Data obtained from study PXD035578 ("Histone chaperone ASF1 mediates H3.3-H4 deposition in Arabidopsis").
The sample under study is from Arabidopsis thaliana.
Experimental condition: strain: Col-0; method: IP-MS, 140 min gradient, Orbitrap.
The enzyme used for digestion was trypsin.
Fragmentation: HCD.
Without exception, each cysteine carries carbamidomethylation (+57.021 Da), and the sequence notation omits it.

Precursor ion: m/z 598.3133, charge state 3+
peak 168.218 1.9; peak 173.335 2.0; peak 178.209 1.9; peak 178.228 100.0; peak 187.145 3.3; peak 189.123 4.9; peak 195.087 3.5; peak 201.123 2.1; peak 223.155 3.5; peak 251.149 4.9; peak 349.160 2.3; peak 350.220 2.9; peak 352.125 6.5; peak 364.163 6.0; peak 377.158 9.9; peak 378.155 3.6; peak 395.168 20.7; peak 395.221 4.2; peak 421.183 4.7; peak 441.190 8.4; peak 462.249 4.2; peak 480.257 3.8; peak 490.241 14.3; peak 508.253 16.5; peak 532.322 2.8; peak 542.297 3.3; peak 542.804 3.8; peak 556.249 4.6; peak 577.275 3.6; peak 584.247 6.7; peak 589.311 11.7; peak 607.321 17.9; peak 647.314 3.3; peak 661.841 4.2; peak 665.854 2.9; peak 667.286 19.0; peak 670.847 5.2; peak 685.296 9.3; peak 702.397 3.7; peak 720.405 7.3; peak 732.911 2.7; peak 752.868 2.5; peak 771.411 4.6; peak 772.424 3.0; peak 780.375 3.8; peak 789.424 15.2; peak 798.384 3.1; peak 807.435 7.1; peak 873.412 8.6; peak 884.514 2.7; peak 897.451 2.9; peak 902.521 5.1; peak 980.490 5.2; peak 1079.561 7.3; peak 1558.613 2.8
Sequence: EQHLVLSIPEHGYTIG
Match probability: 0.99
Modifications: none
Matched intensity: 45%
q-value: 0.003
Stretches of unproven order: E1-H3, P9-E10, H11-G12, Y13-T14, I15-G16
Annotation: y2 at 189.123 | int. HLV at 350.220 | int. PEH at 364.163 | b3-H2O at 377.158 | b3 at 395.168 | b7-H2O++ at 395.221 | int. PEHG at 421.183 | a4 at 480.257 | b4-H2O at 490.241 | b4 at 508.253 | int. PEHGY at 584.247 | b5-H2O at 589.311 | b5 at 607.321 | y6 at 647.314 | b12-H2O++ at 661.841 | b12++ at 670.847 | int. PEHGYT at 685.296 | b6-H2O at 702.397 | b6 at 720.405 | b7-H2O at 789.424 | b7 at 807.435 | y8 at 873.412